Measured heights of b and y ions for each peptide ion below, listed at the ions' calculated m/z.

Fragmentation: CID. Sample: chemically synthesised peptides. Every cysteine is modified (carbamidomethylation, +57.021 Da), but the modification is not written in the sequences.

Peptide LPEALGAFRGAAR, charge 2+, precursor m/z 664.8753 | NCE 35
• 211.144/39 b2
• 246.156/16 y2
• 317.193/11 y3
• 339.196/12 y6++
• 340.187/33 b3
• 374.215/125 y4
• 403.225/40 y8++
• 411.224/109 b4
• 459.767/31 y9++
• 478.272/14 b9++
• 495.286/999 y10++
• 506.782/21 b10++
• 524.308/40 b5
• 530.316/38 y5
• 542.301/26 b11++
• 559.807/223 y11++
• 577.819/47 b12++
• 581.329/30 b6
• 608.333/234 y12++
• 652.366/35 b7
• 677.384/23 y6
• 748.421/27 y7
• 799.435/24 b8
• 805.443/88 y8
• 918.527/37 y9
• 955.536/103 b9
• 989.564/36 y10
• 1012.557/11 b10
• 1083.595/56 b11
• 1118.607/26 y11
• 1154.632/270 b12
• 1215.659/4 y12

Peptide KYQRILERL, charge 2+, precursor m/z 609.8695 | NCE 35
• 288.203/225 y2
• 292.166/53 b2
• 322.211/2 y5++
• 345.208/6 b5++
• 400.261/24 y6++
• 401.750/33 b6++
• 417.246/51 y3
• 420.224/9 b3
• 464.290/70 y7++
• 466.272/51 b7++
• 530.330/144 y4
• 544.322/999 b8++
• 545.822/330 y8++
• 576.325/89 b4
• 643.414/114 y5
• 689.409/40 b5
• 799.515/10 y6
• 802.493/63 b6
• 927.573/19 y7
• 931.536/421 b7
• 1090.637/2 y8

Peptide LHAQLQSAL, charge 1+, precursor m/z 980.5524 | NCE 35
• 322.187/30 b3
• 418.230/9 y4
• 450.246/87 b4
• 531.314/14 y5
• 563.330/237 b5
• 659.372/59 y6
• 691.389/369 b6
• 730.409/49 y7
• 778.421/264 b7
• 849.458/999 b8
• 867.468/73 y8

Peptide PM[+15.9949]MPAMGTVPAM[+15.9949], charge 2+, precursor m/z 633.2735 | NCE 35
• 237.090/216 y2
• 245.095/332 b2
• 334.143/33 y3
• 376.136/106 b3
• 433.212/141 y4
• 473.189/44 b4
• 534.259/89 y5
• 544.226/41 b5
• 591.281/70 y6
• 675.266/17 b6
• 722.321/24 y7
• 732.288/4 b7
• 793.358/6 y8
• 890.411/533 y9
• 1021.452/677 y10
• 1029.457/469 b10
• 1100.494/999 b11

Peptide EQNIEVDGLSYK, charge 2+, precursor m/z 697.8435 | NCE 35
• 258.108/19 b2
• 310.176/25 y2
• 372.151/17 b3
• 391.208/1 y7++
• 397.208/136 y3
• 455.729/1 y8++
• 485.235/41 b4
• 510.292/14 y4
• 512.271/2 y9++
• 567.314/100 y5
• 569.293/36 y10++
• 614.278/20 b5
• 633.322/7 y11++
• 682.341/320 y6
• 713.346/11 b6
• 781.409/314 y7
• 828.373/15 b7
• 885.395/3 b8
• 910.452/999 y8
• 998.479/22 b9
• 1023.536/65 y9
• 1085.511/7 b10
• 1137.579/106 y10
• 1248.574/2 b11